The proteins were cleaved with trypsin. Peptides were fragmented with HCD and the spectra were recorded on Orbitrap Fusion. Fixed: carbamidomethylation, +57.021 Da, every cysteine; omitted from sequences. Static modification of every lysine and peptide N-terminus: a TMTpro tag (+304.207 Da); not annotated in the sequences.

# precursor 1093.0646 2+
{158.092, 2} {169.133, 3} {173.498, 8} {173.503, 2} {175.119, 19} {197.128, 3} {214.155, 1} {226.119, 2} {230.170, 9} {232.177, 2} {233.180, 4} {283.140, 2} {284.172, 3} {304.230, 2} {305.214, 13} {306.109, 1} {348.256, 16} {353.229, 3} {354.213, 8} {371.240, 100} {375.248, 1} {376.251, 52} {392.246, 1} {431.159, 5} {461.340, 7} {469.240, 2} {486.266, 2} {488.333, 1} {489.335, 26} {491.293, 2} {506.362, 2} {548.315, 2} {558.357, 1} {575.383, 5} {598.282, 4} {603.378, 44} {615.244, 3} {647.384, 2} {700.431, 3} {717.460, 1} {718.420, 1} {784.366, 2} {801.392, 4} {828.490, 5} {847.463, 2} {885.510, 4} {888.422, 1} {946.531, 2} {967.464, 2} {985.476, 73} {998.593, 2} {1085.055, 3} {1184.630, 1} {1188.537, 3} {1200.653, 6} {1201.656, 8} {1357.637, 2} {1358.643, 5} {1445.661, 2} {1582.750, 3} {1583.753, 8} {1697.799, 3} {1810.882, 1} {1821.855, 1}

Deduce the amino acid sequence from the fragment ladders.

Precursor record: m/z 1093.0646 | charge 2+ | neutral mass 2184.115 Da.

y series (read from the C-terminus; start 19.018, water plus a proton):
y1 175.119: +156.101 = R
y3 371.240: +196.121 = maybe P + V; order not shown
y4 486.266: +115.026 = D
y? 801.392: +315.126 = maybe E + W; order not shown
y? 888.422: +87.030 = S
y? 985.476: +97.054 = P
y? 1357.637: +372.161 = tentatively W + W
y? 1582.750: +225.113 = maybe P + Q; order not shown
Intact peptide (MH+) less the final y ion: 602.37 = a stretch that the mass alone does not identify

For the b series, read from the N-terminus and start from a proton (1.007):
b1 376.251: +375.244 = A with the terminal +304.21
b2 489.335: +113.084 = L/I
b3 603.378: +114.043 = N
b4 700.431: +97.053 = P
b5 828.490: +128.059 = Q
b6 885.510: +57.020 = G
b7 998.593: +113.083 = L/I
b9 1200.653: +202.060 = maybe A + M, or D + S; order not shown

Partial sequence: ALNPQGL{202.060}PS{315.126}D{196.121}R. Leu and Ile weigh the same, so both are written L.

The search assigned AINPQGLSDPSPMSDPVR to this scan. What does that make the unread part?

The gap of 202.060 is SD, calculated 202.059.
The gap of 315.126 is PMS, calculated 315.125.
The gap of 196.121 is PV, calculated 196.121.
The peptide's calculated mass is 2184.117 Da.

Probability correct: 0.99
Interpreted peaks: 158.092 is y1-NH3 | 169.133 is internal-PV-CO | 175.119 is y1 | 197.128 is internal-PV | 226.119 is internal-PQ | 283.140 is internal-PQG | 305.214 is whole tag | 348.256 is a1 | 353.229 is y3-H2O | 354.213 is y3-NH3 | 371.240 is y3 | 376.251 is b1 | 431.159 is internal-PMSD | 461.340 is a2 | 469.240 is y4-NH3 | 486.266 is y4 | 489.335 is b2 | 575.383 is a3 | 598.282 is internal-PQGLSD | 603.378 is b3 | 615.244 is internal-PSPMSD | 700.431 is b4 | 784.366 is y7-NH3 | 801.392 is y7 | 828.490 is b5 | 885.510 is b6 | 888.422 is y8 | 967.464 is y9-H2O | 985.476 is y9 | 998.593 is b7 | 1200.653 is b9 | 1201.656 is b9 isotope | 1357.637 is y13 | 1582.750 is y15